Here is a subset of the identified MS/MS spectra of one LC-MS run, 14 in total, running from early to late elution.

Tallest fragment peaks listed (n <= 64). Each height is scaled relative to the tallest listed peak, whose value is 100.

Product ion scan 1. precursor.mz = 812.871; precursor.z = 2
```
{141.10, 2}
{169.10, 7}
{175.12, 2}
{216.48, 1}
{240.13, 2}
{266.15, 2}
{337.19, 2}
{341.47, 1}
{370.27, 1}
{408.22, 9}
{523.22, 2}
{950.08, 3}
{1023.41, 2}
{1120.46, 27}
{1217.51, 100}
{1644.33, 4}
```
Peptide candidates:
* APAPAPPPSGSTSC[Carbamidomethyl]GDR | 0.90
Mods: carbamidomethylation on C14; Monoisotopic mass: 1623.7311 Da; Cleavages seen: 7 of 16; Source protein: Splicing factor, arginine/serine-rich 19 (SCAF1, Q9H7N4); Observed mass: 1623.727 Da
Peak labels: 141.10 (a2), 169.10 (b2), 175.12 (y1), 240.13 (b3), 266.15 (int(PAP)), 337.19 (b4), 408.22 (b5), 1023.41 (y10), 1120.46 (y11), 1217.51 (y12)

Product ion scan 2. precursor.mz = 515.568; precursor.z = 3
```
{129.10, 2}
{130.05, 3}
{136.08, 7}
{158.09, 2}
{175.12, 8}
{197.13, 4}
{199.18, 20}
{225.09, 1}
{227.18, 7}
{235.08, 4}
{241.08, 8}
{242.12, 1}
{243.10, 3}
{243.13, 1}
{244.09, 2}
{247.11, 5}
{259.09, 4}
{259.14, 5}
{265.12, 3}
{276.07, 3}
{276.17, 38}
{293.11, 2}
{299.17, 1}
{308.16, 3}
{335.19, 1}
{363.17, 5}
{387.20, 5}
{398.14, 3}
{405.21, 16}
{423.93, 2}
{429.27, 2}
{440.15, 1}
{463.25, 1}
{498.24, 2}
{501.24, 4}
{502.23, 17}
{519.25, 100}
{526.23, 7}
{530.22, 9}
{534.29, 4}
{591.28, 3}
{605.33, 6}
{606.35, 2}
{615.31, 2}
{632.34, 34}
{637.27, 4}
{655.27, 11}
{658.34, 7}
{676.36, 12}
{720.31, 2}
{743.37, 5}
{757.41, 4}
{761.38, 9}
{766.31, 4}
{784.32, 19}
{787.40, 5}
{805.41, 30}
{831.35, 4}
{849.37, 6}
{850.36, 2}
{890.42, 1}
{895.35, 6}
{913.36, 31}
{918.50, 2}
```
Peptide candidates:
* KSM[Oxidation]YEEEINETR | 0.99
Mods: oxidation on M3; Monoisotopic mass: 1543.6824 Da; Cleavages seen: 9 of 11; Source protein: Lamin-B1 (LMNB1, P20700); Observed mass: 1543.682 Da
Peak labels: 136.08 (imm. Y), 158.09 (y1-NH3), 175.12 (y1), 235.08 (int(SM[Oxidation])), 241.08 (int(EE-H2O)), 243.13 (int(EI)), 244.09 (int(NE)), 259.09 (int(EE)), 259.14 (y2-NH3), 265.12 (int(YE-CO)), 276.17 (y2), 293.11 (int(YE)), 299.17 (b3-CH4SO), 308.16 (y5-NH3^2), 363.17 (b3), 387.20 (y3-H2O), 398.14 (int(SM[Oxidation]Y)), 405.21 (y3), 440.15 (int(M[Oxidation]YE)), 498.24 (a4), 501.24 (y4-H2O), 502.23 (y4-NH3), 519.25 (y4), 526.23 (b4), 591.28 (b5-CH4SO), 615.31 (y5-NH3), 632.34 (y5), 637.27 (b5-H2O), 655.27 (b5), 743.37 (y6-H2O), 761.38 (y6), 766.31 (b6-H2O), 784.32 (b6), 849.37 (b7-CH4SO), 890.42 (y7), 895.35 (b7-H2O), 913.36 (b7)

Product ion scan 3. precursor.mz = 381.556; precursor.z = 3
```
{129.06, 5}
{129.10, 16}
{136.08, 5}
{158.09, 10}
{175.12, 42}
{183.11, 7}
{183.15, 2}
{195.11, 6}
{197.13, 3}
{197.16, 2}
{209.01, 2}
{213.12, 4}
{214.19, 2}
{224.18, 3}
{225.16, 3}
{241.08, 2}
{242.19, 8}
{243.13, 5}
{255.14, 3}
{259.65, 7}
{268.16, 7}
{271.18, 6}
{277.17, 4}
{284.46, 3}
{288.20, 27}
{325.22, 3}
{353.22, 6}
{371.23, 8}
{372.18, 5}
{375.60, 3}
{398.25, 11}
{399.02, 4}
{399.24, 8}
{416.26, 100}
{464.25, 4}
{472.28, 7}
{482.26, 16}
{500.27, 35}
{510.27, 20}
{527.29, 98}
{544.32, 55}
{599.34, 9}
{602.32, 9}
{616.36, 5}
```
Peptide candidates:
* KLEEVQQLR | 0.99
Mods: none; Monoisotopic mass: 1141.6455 Da; Cleavages seen: 7 of 8; Observed mass: 1141.646 Da
Peak labels: 158.09 (y1-NH3), 175.12 (y1), 214.19 (a2), 224.18 (b2-H2O), 225.16 (b2-NH3), 242.19 (b2), 243.13 (int(LE)), 271.18 (y2-NH3), 288.20 (y2), 353.22 (b3-H2O), 371.23 (b3), 372.18 (int(LEE)), 398.25 (y3-H2O), 399.24 (y3-NH3), 416.26 (y3), 472.28 (a4), 482.26 (b4-H2O), 500.27 (b4), 527.29 (y4-NH3), 544.32 (y4), 599.34 (b5)

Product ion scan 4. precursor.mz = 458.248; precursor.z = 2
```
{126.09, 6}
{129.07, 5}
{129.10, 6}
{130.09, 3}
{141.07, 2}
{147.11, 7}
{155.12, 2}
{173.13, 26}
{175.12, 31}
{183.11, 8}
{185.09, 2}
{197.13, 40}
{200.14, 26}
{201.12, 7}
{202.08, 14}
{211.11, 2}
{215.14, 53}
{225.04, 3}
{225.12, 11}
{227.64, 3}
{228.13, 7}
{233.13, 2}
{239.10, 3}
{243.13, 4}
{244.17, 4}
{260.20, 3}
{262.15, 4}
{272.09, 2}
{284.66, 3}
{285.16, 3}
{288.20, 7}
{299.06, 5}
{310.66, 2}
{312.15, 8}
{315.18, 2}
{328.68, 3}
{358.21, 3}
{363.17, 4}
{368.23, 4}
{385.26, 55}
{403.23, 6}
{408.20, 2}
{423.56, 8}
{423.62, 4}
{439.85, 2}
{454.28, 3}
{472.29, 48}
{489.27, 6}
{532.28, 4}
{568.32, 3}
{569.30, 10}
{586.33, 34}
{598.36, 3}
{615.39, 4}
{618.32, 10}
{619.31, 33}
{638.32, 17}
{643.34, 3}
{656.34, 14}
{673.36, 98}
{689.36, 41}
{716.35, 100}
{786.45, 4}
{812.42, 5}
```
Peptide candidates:
* ELSNSPLR | 0.99
Mods: none; Monoisotopic mass: 914.4821 Da; Cleavages seen: 7 of 7; Source protein: Serine/arginine repetitive matrix protein 2 (SRRM2, Q9UQ35); Observed mass: 914.481 Da
Peak labels: 173.13 (int(LS-CO)), 175.12 (y1), 183.11 (int(LS-H2O)), 185.09 (int(SP)), 201.12 (int(LS)), 202.08 (int(SN)), 215.14 (a2), 225.12 (b2-H2O), 227.64 (y4-H2O^2), 228.13 (y4-NH3^2), 243.13 (b2), 284.66 (y5-H2O^2), 285.16 (y5-NH3^2), 288.20 (y2), 312.15 (b3-H2O), 368.23 (y3-NH3), 385.26 (y3), 454.28 (y4-H2O), 472.29 (y4), 568.32 (y5-H2O), 569.30 (y5-NH3), 586.33 (y5), 656.34 (y6-NH3), 673.36 (y6), 786.45 (y7)

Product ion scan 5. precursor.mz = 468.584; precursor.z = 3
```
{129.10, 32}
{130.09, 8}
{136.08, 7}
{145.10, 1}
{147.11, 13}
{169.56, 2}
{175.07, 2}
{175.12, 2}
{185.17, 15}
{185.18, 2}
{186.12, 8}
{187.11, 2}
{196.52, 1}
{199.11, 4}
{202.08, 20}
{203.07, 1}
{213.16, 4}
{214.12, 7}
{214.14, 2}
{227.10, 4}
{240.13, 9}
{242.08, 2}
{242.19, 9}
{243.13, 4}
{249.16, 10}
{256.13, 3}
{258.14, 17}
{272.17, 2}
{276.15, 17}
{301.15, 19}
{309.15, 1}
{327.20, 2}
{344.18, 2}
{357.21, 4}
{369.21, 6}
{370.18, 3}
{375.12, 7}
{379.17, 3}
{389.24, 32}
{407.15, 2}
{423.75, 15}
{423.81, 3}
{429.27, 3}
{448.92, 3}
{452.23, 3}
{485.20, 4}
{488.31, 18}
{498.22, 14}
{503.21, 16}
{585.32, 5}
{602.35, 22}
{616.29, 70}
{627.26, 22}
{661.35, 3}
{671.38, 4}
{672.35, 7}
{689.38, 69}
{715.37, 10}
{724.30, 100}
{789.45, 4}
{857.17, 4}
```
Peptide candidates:
* LKDSGDVSNVIEK | 0.99
Mods: none; Monoisotopic mass: 1402.7304 Da; Cleavages seen: 9 of 12; Source protein: Rho-related BTB domain-containing protein 3 (RHOBTB3, O94955); Observed mass: 1402.730 Da
Peak labels: 129.10 (y1-H2O), 130.09 (y1-NH3), 147.11 (y1), 175.07 (int(DS-CO)), 185.17 (int(VI-CO)), 186.12 (int(NV-CO)), 187.11 (int(VS)), 202.08 (int(SN)), 203.07 (int(DS)), 213.16 (int(VI)), 214.12 (int(NV)), 242.19 (b2), 243.13 (int(IE)), 258.14 (y2-H2O), 276.15 (y2), 301.15 (int(VSN)), 327.20 (int(NVI)), 357.21 (b3), 375.12 (int(DSGD)), 389.24 (y3), 488.31 (y4), 585.32 (y5-NH3), 602.35 (y5), 616.29 (b6), 671.38 (y6-H2O), 672.35 (y6-NH3), 689.38 (y6), 715.37 (b7)

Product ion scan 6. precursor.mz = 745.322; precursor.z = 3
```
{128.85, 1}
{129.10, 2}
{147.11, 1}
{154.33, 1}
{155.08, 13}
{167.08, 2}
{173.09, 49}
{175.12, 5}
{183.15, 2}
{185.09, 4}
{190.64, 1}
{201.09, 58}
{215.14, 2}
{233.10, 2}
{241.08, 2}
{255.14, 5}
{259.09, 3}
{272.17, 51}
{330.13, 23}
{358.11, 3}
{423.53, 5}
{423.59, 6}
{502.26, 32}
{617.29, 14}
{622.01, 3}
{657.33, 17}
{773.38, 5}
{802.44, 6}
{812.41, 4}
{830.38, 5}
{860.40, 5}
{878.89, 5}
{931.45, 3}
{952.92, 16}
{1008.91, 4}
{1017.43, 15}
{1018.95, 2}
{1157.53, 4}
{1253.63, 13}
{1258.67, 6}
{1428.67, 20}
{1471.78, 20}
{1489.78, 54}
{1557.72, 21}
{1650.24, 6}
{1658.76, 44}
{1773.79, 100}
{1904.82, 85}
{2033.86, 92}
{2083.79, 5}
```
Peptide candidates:
* AEEMDTEDRPEASGVDTEPR | 0.99
Mods: none; Monoisotopic mass: 2232.9441 Da; Cleavages seen: 15 of 19; Source protein: EH domain-binding protein 1-like protein 1 (EHBP1L1, Q8N3D4); Observed mass: 2232.944 Da
Peak labels: 173.09 (a2), 175.12 (y1), 201.09 (b2), 241.08 (int(EE-H2O)), 255.14 (y2-NH3), 259.09 (int(EE)), 272.17 (y2), 330.13 (b3), 502.26 (y4), 617.29 (y5), 657.33 (y12^2), 773.38 (y7), 860.40 (y8), 878.89 (y16-NH3^2), 931.45 (y9), 952.92 (y17^2), 1008.91 (y18-NH3^2), 1017.43 (y18^2), 1157.53 (y11), 1428.67 (y13), 1557.72 (y14), 1658.76 (y15), 1773.79 (y16), 1904.82 (y17), 2033.86 (y18)

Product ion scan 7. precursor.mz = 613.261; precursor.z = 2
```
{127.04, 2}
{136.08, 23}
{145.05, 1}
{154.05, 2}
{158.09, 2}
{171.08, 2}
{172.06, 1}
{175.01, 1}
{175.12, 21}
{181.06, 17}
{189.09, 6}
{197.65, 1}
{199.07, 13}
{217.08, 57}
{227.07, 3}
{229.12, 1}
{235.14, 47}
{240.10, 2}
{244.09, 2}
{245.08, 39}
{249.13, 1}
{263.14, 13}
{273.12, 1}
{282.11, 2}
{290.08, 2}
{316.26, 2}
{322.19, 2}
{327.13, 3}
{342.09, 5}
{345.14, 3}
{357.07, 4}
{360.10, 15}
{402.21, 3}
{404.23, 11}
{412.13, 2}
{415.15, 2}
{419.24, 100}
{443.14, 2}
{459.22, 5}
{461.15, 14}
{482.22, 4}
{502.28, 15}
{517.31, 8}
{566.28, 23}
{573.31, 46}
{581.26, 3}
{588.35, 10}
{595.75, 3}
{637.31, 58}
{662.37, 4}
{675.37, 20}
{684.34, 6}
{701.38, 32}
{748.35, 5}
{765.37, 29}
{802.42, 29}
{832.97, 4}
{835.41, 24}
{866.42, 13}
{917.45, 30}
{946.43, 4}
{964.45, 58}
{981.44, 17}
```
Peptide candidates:
* DEDTQAM[Oxidation]PFR | 0.99
Mods: oxidation on M7; Monoisotopic mass: 1224.5081 Da; Cleavages seen: 8 of 9; Source protein: Ovalbumin (SERPINB14, P01012); Observed mass: 1224.507 Da
Peak labels: 158.09 (y1-NH3), 175.12 (y1), 217.08 (a2), 227.07 (b2-H2O), 245.08 (b2), 322.19 (y2), 327.13 (int(DTQ-H2O)), 342.09 (b3-H2O), 345.14 (int(DTQ)), 360.10 (b3), 402.21 (y3-NH3), 419.24 (y3), 443.14 (b4-H2O), 461.15 (b4), 482.22 (y8-H2O^2), 502.28 (y4-CH4SO), 566.28 (y4), 573.31 (y5-CH4SO), 581.26 (precursor-CH4SO^2), 637.31 (y5), 701.38 (y6-CH4SO), 765.37 (y6), 802.42 (y7-CH4SO), 866.42 (y7), 917.45 (y8-CH4SO)

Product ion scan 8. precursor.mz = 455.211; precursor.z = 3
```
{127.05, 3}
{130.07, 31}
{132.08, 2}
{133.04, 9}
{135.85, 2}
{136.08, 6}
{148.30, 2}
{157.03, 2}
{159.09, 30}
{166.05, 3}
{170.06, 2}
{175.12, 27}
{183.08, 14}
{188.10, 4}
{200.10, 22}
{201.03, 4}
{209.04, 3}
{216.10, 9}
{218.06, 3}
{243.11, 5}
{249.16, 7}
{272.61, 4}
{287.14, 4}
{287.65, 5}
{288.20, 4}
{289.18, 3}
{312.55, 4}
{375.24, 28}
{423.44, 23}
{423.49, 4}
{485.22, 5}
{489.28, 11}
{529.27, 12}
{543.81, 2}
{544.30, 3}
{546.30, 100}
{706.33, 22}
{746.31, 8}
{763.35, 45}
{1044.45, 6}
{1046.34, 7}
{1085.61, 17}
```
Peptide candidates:
* AQNTWGC[Carbamidomethyl]GNSLR | 0.99
Mods: carbamidomethylation on C7; Monoisotopic mass: 1362.6099 Da; Cleavages seen: 8 of 11; Source protein: Prelamin-A/C (LMNA, P02545); Observed mass: 1362.611 Da
Peak labels: 133.04 (imm. C(cam)), 159.09 (imm. W), 175.12 (y1), 183.08 (b2-NH3), 188.10 (int(NT-CO)), 200.10 (b2), 216.10 (int(NT)), 218.06 (int(GC[Carbamidomethyl])), 243.11 (int(QN)), 288.20 (y2), 375.24 (y3), 489.28 (y4), 529.27 (y5-NH3), 546.30 (y5), 706.33 (y6), 763.35 (y7)

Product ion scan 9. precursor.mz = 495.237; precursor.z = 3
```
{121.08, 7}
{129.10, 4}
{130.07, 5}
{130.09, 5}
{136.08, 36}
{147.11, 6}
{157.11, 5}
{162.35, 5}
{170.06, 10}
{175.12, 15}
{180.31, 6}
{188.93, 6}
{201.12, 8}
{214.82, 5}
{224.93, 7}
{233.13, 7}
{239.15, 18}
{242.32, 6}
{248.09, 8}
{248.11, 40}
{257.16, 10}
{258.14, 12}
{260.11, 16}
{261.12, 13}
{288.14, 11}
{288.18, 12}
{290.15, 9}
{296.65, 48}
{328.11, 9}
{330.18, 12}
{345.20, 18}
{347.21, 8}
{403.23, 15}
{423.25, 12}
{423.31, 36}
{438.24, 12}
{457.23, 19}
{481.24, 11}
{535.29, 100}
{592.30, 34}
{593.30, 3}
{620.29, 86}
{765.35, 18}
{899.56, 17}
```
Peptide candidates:
* RNWYVDDPYQK | 0.99
Mods: none; Monoisotopic mass: 1482.6892 Da; Cleavages seen: 6 of 10; Source protein: Large ribosomal subunit protein bL35m (MRPL35, Q9NZE8); Observed mass: 1482.689 Da
Peak labels: 129.10 (y1-H2O), 130.09 (y1-NH3), 136.08 (imm. Y), 147.11 (y1), 257.16 (y2-H2O), 258.14 (y2-NH3), 328.11 (int(DDP)), 438.24 (y3), 457.23 (b3), 535.29 (y4), 592.30 (a4), 620.29 (b4), 765.35 (y6)

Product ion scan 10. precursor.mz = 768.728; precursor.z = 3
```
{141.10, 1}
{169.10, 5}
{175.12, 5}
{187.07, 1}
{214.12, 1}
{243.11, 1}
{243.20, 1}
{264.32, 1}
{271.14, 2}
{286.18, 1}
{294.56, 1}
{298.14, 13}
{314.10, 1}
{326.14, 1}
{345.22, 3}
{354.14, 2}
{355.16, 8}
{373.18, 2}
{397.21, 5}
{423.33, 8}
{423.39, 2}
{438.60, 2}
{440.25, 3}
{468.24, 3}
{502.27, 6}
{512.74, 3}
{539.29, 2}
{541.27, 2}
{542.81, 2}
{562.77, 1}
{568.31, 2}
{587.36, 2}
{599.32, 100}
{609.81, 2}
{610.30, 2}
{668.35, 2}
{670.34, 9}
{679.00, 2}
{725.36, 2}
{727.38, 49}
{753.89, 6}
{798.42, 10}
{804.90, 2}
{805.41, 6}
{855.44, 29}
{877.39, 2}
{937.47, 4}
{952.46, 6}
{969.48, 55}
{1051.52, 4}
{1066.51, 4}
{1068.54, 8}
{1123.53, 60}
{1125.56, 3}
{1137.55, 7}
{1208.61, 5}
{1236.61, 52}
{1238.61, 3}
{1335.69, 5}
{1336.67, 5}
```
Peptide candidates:
* ESRPAEVPAEGLVNGAGAPGGGGVR | 0.99
Mods: none; Monoisotopic mass: 2303.1618 Da; Cleavages seen: 13 of 24; Source protein: EH domain-binding protein 1-like protein 1 (EHBP1L1, Q8N3D4); Observed mass: 2303.162 Da
Peak labels: 141.10 (int(PA-CO)), 169.10 (int(PA)), 175.12 (y1), 187.07 (int(EG)), 214.12 (int(VN)), 243.11 (int(NGA)), 271.14 (b5^2), 298.14 (int(PAE)), 326.14 (int(PGGGG)), 355.16 (int(PAEG)), 373.18 (b3), 397.21 (int(PAEV)), 468.24 (int(PAEGL)), 502.27 (y6), 541.27 (b5), 599.32 (y7), 609.81 (b12-H2O^2), 610.30 (b12-NH3^2), 668.35 (b13^2), 725.36 (b14^2), 727.38 (y9), 753.89 (b15^2), 798.42 (y10), 855.44 (y11), 937.47 (b9), 952.46 (y12-NH3), 969.48 (y12), 1051.52 (y13-NH3), 1066.51 (b10), 1068.54 (y13), 1123.53 (b11), 1236.61 (b12), 1335.69 (b13)

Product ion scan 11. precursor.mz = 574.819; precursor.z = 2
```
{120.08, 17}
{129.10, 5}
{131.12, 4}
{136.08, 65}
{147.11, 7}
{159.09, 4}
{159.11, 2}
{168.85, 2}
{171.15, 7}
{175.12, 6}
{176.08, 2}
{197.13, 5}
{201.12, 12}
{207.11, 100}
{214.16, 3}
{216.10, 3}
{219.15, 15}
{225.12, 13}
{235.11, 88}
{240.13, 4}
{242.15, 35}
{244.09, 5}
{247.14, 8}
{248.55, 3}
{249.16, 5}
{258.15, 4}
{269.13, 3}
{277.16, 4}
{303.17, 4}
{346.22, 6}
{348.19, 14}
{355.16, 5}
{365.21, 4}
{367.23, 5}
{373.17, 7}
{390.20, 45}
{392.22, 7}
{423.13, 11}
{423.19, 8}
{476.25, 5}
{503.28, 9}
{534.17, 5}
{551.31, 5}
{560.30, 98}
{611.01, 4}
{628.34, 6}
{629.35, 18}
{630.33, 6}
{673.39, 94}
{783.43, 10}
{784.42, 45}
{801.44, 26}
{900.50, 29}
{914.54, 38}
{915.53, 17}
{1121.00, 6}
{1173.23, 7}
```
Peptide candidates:
* AYLQLGINEK | 0.99
Mods: none; Monoisotopic mass: 1147.6237 Da; Cleavages seen: 7 of 9; Source protein: Phosphorylase b kinase regulatory subunit beta (PHKB, Q93100); Observed mass: 1147.623 Da
Peak labels: 129.10 (y1-H2O), 136.08 (imm. Y), 147.11 (y1), 207.11 (a2), 214.16 (int(LQ-CO)), 216.10 (int(NE-CO)), 235.11 (b2), 242.15 (int(LQ)), 244.09 (int(NE)), 249.16 (int(YL-CO)), 258.15 (y2-H2O), 277.16 (int(YL)), 348.19 (b3), 373.17 (y3-NH3), 390.20 (y3), 392.22 (y7-H2O^2), 476.25 (b4), 503.28 (y4), 560.30 (y5), 628.34 (b6-H2O), 673.39 (y6), 783.43 (y7-H2O), 784.42 (y7-NH3), 801.44 (y7), 914.54 (y8)

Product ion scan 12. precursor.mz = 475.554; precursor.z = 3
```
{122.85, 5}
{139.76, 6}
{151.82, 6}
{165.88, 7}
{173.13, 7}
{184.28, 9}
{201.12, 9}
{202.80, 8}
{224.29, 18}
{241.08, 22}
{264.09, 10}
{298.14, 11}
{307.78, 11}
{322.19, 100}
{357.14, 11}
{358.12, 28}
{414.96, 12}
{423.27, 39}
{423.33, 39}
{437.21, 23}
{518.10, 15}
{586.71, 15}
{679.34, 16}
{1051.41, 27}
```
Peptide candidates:
* C[Carbamidomethyl]QSLQEELDFR | 0.90
Mods: carbamidomethylation on C1; Monoisotopic mass: 1423.6402 Da; Cleavages seen: 3 of 10; Source protein: Lamin-B2 (LMNB2, Q03252); Observed mass: 1423.640 Da
Peak labels: 322.19 (y2), 358.12 (b3-H2O), 437.21 (y3), 679.34 (y5)

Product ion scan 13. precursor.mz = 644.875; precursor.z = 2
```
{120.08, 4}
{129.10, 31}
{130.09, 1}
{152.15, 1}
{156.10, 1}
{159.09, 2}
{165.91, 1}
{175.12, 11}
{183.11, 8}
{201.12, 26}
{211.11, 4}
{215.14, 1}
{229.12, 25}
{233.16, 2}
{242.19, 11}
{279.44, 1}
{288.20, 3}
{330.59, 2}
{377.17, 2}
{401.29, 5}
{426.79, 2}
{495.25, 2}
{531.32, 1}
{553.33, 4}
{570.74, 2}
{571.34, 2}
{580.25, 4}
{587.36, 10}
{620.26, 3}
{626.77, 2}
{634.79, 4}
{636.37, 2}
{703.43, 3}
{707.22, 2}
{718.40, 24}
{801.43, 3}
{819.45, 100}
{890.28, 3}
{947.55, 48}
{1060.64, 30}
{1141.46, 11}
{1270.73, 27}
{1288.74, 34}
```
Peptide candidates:
* EVLKTMWLLR | 0.99
Mods: none; Monoisotopic mass: 1287.7373 Da; Cleavages seen: 8 of 9; Source protein: Avidin (AVD, P02701); Observed mass: 1287.735 Da
Peak labels: 159.09 (imm. W), 175.12 (y1), 201.12 (a2), 211.11 (b2-H2O), 229.12 (b2), 242.19 (int(LK)), 288.20 (y2), 401.29 (y3), 553.33 (b5-H2O), 571.34 (b5), 587.36 (y4), 636.37 (precursor-NH3^2), 718.40 (y5), 801.43 (y6-H2O), 819.45 (y6), 947.55 (y7), 1060.64 (y8), 1288.74 (precursor)

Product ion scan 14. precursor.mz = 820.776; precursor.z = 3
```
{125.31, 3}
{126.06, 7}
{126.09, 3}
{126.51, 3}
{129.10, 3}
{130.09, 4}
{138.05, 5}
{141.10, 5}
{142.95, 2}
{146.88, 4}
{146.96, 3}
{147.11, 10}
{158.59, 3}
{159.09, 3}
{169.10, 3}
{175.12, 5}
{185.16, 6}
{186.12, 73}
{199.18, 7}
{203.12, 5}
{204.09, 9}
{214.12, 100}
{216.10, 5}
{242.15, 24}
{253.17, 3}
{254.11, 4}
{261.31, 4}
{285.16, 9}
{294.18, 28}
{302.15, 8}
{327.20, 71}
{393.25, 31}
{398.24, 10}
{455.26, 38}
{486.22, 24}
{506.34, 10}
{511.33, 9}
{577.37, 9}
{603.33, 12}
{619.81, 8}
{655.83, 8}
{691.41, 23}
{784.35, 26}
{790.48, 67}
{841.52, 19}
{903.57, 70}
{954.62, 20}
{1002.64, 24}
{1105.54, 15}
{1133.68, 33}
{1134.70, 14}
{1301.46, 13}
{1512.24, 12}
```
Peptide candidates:
* NVLQPSSVDSQTAMVLVNAIVFK | 0.99
Mods: none; Monoisotopic mass: 2459.3094 Da; Cleavages seen: 13 of 22; Source protein: Ovalbumin (SERPINB14, P01012); Observed mass: 2459.306 Da
Peak labels: 129.10 (y1-H2O), 130.09 (y1-NH3), 147.11 (y1), 186.12 (a2), 214.12 (b2), 216.10 (int(SQ)), 242.15 (int(LQ)), 285.16 (int(VNA)), 294.18 (y2), 302.15 (int(AMV)), 327.20 (b3), 393.25 (y3), 398.24 (int(LVNA)), 455.26 (b4), 486.22 (int(PSSVD)), 506.34 (y4), 577.37 (y5), 691.41 (y6), 790.48 (y7), 903.57 (y8), 1002.64 (y9), 1133.68 (y10)

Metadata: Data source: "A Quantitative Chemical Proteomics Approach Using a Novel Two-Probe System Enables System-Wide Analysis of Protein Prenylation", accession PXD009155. Species listed for the study: Homo sapiens and Mus musculus. Digestion of the proteins employed trypsin. The measurements were made on Q Exactive.